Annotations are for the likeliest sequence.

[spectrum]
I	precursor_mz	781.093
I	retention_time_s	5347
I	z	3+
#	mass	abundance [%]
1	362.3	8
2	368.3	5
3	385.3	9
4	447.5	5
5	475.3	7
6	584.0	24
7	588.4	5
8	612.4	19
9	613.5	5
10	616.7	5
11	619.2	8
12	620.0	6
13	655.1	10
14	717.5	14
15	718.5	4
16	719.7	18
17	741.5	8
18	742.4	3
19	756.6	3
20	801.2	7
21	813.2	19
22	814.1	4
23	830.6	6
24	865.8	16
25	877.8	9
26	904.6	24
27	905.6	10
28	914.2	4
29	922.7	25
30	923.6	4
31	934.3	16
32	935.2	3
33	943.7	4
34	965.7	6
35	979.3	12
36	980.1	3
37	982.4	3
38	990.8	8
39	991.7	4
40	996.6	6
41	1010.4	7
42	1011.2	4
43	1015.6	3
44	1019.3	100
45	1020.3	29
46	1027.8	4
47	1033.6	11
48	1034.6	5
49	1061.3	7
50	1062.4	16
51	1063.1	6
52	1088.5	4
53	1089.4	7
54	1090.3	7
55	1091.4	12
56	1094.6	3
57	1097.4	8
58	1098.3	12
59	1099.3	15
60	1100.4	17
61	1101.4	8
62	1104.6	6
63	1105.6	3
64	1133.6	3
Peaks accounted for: no assignments
Match: no confident match

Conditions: The material is from Rattus rattus. Cleaved with trypsin. Instrument: LTQ Orbitrap Velos (fragmentation by CID). The fragment scans are low resolution (about ±0.5 m/z).